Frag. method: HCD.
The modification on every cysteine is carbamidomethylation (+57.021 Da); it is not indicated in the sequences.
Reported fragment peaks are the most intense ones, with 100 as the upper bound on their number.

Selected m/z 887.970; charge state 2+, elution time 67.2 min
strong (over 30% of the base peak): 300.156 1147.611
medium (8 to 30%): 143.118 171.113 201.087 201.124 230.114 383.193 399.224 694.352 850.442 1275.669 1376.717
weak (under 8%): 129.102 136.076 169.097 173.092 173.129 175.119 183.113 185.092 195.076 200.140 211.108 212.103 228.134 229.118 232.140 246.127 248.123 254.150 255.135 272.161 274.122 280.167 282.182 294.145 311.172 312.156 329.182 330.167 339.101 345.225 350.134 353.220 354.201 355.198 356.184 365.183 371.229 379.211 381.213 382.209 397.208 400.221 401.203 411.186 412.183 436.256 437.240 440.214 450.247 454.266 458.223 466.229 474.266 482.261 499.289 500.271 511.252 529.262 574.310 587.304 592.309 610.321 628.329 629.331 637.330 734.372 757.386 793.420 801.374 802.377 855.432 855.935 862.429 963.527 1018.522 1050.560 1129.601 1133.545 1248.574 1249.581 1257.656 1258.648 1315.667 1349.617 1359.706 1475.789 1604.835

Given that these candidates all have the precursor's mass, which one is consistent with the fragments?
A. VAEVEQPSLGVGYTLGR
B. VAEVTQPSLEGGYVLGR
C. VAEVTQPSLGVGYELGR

The answer is VAEVTQPSLGVGYELGR, option C. How many b and y ions match? 9 for A, 18 for B and 21 for C.

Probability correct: 0.99
Explained peaks:
* 1147.611 = y11+
* 300.156 = b3+
* 171.113 = b2+
* 1376.717 = y13+
* 850.442 = y8+
* 694.352 = y6+
* 143.118 = a2+
* 1275.669 = y12+
* 201.087 = internal AE
* 201.124 = internal VT
* 230.114 = internal TQ
* 399.224 = b4+
* 1258.648 = y12-NH3+
* 345.225 = y3+
* 371.229 = a4+
* 1050.560 = y10+
* 183.113 = internal VT-H2O
* 136.076 = Y immonium
* 311.172 = internal VTQ-H2O
* 312.156 = internal EVT-H2O
* 401.203 = internal AEVT
* 175.119 = y1+
* 963.527 = y9+
* 232.140 = y2+
* 329.182 = internal VTQ
* 272.161 = a3+
* 1129.601 = y11-H2O+
* 793.420 = y7+
* 212.103 = internal TQ-H2O
* 500.271 = b5+
* 229.118 = internal EV
* 1475.789 = y14+
* 629.331 = y12-H2O++
* 474.266 = y4+
* 355.198 = internal PSLG
* 454.266 = internal PSLGV
* 610.321 = b6-H2O+
* 637.330 = y5+
* 211.108 = internal EV-H2O
* 381.213 = b4-H2O+
* 1257.656 = y12-H2O+
* 628.329 = b6+
* 173.129 = internal VT-CO
* 330.167 = internal EVT
* 574.310 = y11++
* 185.092 = internal PS
* 350.134 = internal GYE
* 173.092 = internal AE-CO
* 458.223 = internal EVTQ
* 1604.835 = y15+